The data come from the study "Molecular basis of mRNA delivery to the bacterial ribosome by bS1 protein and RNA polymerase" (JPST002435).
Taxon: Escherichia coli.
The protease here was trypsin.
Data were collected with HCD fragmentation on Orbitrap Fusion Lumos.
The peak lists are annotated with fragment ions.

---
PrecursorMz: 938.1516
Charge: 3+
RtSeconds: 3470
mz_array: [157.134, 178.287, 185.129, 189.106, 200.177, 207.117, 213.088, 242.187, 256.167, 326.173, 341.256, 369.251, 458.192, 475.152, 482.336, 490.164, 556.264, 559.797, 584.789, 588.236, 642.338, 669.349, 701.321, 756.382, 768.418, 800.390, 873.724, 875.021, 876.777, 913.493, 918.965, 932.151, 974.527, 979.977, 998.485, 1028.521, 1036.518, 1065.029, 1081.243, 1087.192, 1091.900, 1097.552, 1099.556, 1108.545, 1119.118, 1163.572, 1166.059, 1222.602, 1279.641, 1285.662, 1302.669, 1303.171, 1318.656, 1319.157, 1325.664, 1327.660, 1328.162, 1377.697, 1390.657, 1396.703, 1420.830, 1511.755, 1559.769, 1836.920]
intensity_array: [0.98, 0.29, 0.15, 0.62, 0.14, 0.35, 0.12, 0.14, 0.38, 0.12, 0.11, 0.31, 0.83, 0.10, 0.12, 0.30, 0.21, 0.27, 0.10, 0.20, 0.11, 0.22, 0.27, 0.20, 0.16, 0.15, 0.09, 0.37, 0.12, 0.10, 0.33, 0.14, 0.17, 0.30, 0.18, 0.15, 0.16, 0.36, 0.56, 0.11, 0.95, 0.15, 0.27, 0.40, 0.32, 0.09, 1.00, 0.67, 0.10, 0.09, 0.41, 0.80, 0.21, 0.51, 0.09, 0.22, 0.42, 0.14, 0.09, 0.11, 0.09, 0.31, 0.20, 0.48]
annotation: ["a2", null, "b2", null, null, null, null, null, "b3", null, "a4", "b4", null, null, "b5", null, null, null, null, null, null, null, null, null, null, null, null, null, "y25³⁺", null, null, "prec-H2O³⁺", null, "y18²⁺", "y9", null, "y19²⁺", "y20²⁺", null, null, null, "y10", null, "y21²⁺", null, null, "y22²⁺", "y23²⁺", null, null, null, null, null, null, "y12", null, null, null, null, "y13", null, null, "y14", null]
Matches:
1) LAALLDSGINDAVYAEVVGHGEVWSAR, 0.99
PTMs: none | Theoretical neutral mass: 2811.4192 Da | Mass error: +4.9 ppm | Explained intensity: 33% | Protein match: Bifunctional aspartokinase/homoserine dehydrogenase 2 (metL, P00562) | Position in protein: 109-135 | Precursor neutral mass: 2811.433 Da | Order not fixed by the main ion series: L1-A2, N10-V13, E16-V17, G19-R27